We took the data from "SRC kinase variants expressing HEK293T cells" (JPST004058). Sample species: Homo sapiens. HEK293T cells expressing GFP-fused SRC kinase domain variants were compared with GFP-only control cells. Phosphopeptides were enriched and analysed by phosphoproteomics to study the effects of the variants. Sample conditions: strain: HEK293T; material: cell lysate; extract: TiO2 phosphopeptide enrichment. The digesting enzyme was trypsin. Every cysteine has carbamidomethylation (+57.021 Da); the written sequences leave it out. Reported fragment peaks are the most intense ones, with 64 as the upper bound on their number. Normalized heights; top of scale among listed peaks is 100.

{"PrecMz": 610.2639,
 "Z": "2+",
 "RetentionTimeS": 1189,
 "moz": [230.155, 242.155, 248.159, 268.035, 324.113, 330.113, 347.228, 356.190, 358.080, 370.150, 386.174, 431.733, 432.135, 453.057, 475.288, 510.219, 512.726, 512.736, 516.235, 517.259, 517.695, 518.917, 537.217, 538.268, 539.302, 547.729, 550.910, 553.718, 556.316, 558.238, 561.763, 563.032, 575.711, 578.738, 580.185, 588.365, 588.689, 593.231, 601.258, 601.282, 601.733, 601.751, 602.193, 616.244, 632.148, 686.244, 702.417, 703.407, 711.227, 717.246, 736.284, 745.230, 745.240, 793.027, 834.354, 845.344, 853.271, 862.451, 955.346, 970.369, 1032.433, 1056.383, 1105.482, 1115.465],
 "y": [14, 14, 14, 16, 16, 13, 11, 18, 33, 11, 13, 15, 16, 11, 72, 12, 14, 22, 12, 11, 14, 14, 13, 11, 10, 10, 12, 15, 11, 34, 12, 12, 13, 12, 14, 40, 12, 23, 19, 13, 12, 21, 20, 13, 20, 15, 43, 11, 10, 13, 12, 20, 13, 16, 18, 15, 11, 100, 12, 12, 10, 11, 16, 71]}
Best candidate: NY[+79.9663]CNIQVTK [very strong]
Modified residues: phosphorylation on Y2 | Mass error: +2.3 ppm | Backbone bonds with an ion: 7 of 8 | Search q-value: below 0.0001 | Source protein: Coatomer subunit delta (ARCN1, P48444) | Observed mass: 1218.513 Da
Labelled peaks: 248.159 = y2; 347.228 = y3; 358.080 = b2; 431.733 = y7^2; 475.288 = y4; 588.365 = y5; 601.258 = parent-18^2; 601.751 = parent-17^2; 632.148 = b4; 702.417 = y6; 717.246 = a5; 745.240 = b5; 862.451 = y7; 955.346 = b7-17; 1056.383 = b8-17; 1105.482 = y8